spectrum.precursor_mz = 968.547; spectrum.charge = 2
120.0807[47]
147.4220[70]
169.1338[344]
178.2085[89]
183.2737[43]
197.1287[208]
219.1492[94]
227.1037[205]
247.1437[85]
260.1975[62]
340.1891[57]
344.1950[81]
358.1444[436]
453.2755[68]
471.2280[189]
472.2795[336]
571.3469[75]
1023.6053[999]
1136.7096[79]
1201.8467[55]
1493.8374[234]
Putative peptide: FVPVPEMIPELIVPDLK
ID confidence: 99%
Elemental formula: C93H150N18O24S | Theoretical neutral mass: 1935.0791 Da | Share of listed intensity explained: 93% | Precursor neutral mass: 1935.079 Da
Labelled peaks: Imm-F (120.0807); VP-CO internal (169.1338); VP internal (197.1287); a2 (219.1492); PE internal (227.1037); b2 (247.1437); y2 (260.1975); IPE internal (340.1891); b3 (344.1950); PEM internal (358.1444); IPEL internal (453.2755); PEMI internal (471.2280); y4 (472.2795); y5 (571.3469); y9 (1023.6053); y10 (1136.7096); y13 (1493.8374)

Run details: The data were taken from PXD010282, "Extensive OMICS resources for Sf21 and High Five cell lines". Organisms in this study: Spodoptera frugiperda and Trichoplusia ni. The proteins had been digested by trypsin. Processing: isotope clusters collapsed and converted to charge 1; other peaks left as measured.